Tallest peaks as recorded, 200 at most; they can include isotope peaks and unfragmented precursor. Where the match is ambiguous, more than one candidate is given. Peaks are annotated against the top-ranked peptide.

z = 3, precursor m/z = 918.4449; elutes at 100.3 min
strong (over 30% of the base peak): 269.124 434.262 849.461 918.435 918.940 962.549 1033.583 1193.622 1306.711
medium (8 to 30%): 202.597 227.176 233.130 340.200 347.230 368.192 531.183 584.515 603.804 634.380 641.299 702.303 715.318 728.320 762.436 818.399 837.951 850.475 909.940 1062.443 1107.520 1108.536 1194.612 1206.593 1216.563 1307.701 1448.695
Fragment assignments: PGN internal = 269.12, y3 = 347.23, PGNV internal = 368.19, y4 = 434.26, y5 = 634.38, b8-18 = 702.30, y6 = 762.44, y7 = 849.46, y8 = 962.55, y9 = 1033.58, b12-18 = 1062.44, y10 = 1193.62, y11 = 1306.71
Peptide: SSQGSSSVSSDAPGNVLC[Carbamidomethyl]ALSQK[Lactyl]SSLK (confidence 0.40)

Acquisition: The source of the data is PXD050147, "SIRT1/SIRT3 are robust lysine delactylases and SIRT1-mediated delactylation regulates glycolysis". The sample derives from Homo sapiens. The sample: strain: HepG2; material: cells; health: hepatoblastoma; genotype: SIRT1 knockout; extract: lysine lactylation peptide enrichment (pan anti-Kla). The protease here was trypsin. Fragment spectra were generated by HCD and measured on Q Exactive HF.